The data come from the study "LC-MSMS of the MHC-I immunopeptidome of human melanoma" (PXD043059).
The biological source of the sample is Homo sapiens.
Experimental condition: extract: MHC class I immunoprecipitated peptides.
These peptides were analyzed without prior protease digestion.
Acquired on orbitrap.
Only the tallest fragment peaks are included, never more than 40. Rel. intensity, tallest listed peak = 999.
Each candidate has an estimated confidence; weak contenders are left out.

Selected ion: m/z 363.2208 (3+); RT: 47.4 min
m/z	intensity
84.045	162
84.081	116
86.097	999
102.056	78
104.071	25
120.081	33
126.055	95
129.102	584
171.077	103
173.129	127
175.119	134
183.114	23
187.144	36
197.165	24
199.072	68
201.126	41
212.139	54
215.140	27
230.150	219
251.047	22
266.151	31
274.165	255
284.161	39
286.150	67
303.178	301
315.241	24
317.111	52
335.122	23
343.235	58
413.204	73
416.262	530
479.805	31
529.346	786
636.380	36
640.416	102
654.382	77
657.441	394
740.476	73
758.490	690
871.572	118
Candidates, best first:
1) ESITKIIQR (0.99)
Modifications: none
Bonds covered: 8 of 8
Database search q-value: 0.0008
Source protein: Son of sevenless homolog 1 (SOS1, Q07889)
Protein positions: 731-739
Species: Homo sapiens
Neutral mass: 1086.641 Da
Assignments: 84.045 -> imm E-H2O | 84.081 -> imm K-NH3 | 86.097 -> imm L/I | 102.056 -> a1 | 173.129 -> int. SI-CO | 175.119 -> y1 | 183.114 -> int. SI-H2O | 187.144 -> int. IT-CO | 199.072 -> b2-H2O | 201.126 -> int. SI | 212.139 -> int. TK-H2O | 215.140 -> int. IT | 230.150 -> int. TK | 286.150 -> y2-NH3 | 303.178 -> y2 | 343.235 -> int. ITK | 413.204 -> b4-H2O | 416.262 -> y3 | 479.805 -> y8(2+) | 529.346 -> y4 | 640.416 -> y5-NH3 | 654.382 -> b6-H2O | 657.441 -> y5 | 740.476 -> y6-H2O | 758.490 -> y6 | 871.572 -> y7